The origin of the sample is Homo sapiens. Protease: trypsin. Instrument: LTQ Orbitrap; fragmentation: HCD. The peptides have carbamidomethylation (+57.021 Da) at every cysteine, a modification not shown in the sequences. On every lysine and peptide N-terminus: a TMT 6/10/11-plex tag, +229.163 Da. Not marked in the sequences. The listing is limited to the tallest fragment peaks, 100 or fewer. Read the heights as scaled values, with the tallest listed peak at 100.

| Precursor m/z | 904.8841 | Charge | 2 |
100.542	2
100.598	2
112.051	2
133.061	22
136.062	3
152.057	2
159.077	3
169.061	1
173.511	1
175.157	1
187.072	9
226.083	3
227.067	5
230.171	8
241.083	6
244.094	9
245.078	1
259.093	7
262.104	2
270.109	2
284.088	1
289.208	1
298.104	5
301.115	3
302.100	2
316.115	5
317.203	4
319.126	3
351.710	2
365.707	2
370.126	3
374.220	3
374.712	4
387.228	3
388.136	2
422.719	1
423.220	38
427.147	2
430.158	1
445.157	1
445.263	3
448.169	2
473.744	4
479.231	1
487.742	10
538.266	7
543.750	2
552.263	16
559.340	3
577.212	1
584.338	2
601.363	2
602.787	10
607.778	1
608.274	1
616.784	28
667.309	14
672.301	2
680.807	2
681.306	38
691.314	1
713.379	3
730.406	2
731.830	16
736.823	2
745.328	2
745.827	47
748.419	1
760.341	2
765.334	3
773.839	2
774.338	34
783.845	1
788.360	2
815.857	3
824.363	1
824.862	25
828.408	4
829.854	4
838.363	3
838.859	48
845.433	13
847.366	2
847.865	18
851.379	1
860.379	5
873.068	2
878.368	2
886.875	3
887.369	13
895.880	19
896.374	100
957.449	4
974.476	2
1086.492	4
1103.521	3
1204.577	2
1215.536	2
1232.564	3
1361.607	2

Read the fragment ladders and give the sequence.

Converting the precursor at m/z 904.8841 (2+) to neutral mass gives 1807.754 Da.

y ladder, read from the C-terminal end, beginning with water plus a proton (19.018):
y1 133.061: +114.043 = N
y2 262.104: +129.043 = E
y3 319.126: +57.022 = G
y4 448.169: +129.043 = E
y5 577.212: +129.043 = E
Step from the last y ion to MH+: 1231.55 = a gap of unknown composition

The b ladder begins at 1.007 (a proton) and is read from the N-terminus:
b1 317.203: +316.196 = S with the terminal +229.16
b2 445.263: +128.060 = Q
b3 601.363: +156.100 = R
b4 730.406: +129.043 = E
b5 845.433: +115.027 = D
b6 974.476: +129.043 = E
b7 1103.521: +129.045 = E
b8 1232.564: +129.043 = E
b9 1361.607: +129.043 = E

Assigned peptide SQREDEEEEEGEN, theoretical mass 1807.755 Da.

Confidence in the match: 0.99
Explained peaks:
| m/z | ion |
|---|---|
| 133.06 | y1 |
| 262.10 | y2 |
| 319.13 | y3 |
| 448.17 | y4 |
| 577.21 | y5 |
| 317.20 | b1 |
| 445.26 | b2 |
| 601.36 | b3 |
| 730.41 | b4 |
| 845.43 | b5 |
| 974.48 | b6 |
| 487.74 | b6++ |
| 1103.52 | b7 |
| 552.26 | b7++ |
| 1232.56 | b8 |
| 616.78 | b8++ |
| 1361.61 | b9 |
| 681.31 | b9++ |
| 745.83 | b10++ |
| 774.34 | b11++ |
| 838.86 | b12++ |
| 244.09 | y2-H2O |
| 245.08 | y2-NH3 |
| 301.12 | y3-H2O |
| 302.10 | y3-NH3 |
| 430.16 | y4-H2O |
| 584.34 | b3-NH3 |
| 713.38 | b4-NH3 |
| 828.41 | b5-NH3 |
| 957.45 | b6-NH3 |
| 479.23 | b6-NH3++ |
| 1086.49 | b7-NH3 |
| 543.75 | b7-NH3++ |
| 1215.54 | b8-NH3 |
| 607.78 | b8-H2O++ |
| 608.27 | b8-NH3++ |
| 672.30 | b9-H2O++ |
| 736.82 | b10-H2O++ |
| 765.33 | b11-H2O++ |
| 829.85 | b12-H2O++ |
| 289.21 | a1 |
| 895.88 | prec-H2O++ |
| 896.37 | prec-NH3++ |
| 159.08 | int EG-CO |
| 169.06 | int EG-H2O |
| 187.07 | int EG |
| 241.08 | int EE-H2O |
| 259.09 | int EE |
| 298.10 | int EEG-H2O |
| 316.12 | int EEG |
| 370.13 | int EEE-H2O |
| 388.14 | int EEE |
| 445.16 | int EEEG |
| 230.17 | cleaved tag |